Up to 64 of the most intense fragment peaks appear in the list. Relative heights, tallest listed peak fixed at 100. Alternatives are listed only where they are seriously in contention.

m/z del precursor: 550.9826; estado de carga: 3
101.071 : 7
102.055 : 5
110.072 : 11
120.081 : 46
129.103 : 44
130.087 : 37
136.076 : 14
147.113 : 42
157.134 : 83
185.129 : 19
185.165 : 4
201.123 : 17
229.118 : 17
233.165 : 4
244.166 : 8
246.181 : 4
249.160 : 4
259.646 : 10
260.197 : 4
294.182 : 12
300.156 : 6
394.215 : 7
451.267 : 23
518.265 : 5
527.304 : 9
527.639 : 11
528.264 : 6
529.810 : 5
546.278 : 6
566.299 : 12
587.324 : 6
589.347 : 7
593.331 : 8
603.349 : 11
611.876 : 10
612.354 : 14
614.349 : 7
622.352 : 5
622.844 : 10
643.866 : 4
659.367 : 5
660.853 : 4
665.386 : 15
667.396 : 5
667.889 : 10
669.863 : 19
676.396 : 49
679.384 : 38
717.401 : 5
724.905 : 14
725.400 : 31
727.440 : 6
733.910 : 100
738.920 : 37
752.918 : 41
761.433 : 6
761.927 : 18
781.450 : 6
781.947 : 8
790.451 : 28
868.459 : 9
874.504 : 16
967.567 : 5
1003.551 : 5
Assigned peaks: 102.06 is immonium E, 120.08 is immonium F, 129.10 is y1-H2O, 130.09 is y1-NH3, 136.08 is immonium Y, 147.11 is y1, 157.13 is a2, 185.13 is b2, 201.12 is LD-CO internal, 229.12 is LD internal, 294.18 is y2, 300.16 is b3, 451.27 is y11 3+, 527.30 is y13 3+, 527.64 is y13 3+ isotope, 566.30 is b10 2+, 611.88 is y10 2+, 622.84 is b11 2+, 667.40 is y11-H2O 2+, 667.89 is y11-NH3 2+, 676.40 is y11 2+, 679.38 is b12 2+, 724.91 is y12-H2O 2+, 725.40 is y12-NH3 2+, 733.91 is y12 2+, 752.92 is b13 2+, 781.45 is y13-H2O 2+, 781.95 is y13-NH3 2+, 790.45 is y13 2+, 967.57 is y8
Rank 1: ALDERVGYARILFK (near certain, 99%)
Modified residues: none
Theoretical neutral mass: 1649.9253 Da
Precursor mass error: +0.4 ppm
Bonds covered: 9 of 13
Taxon: Homo sapiens

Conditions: The biological source of the sample is Homo sapiens. Conditions of this sample: method: Q Exactive, LC-MS/MS. The digesting enzyme was trypsin. Fragmentation: HCD.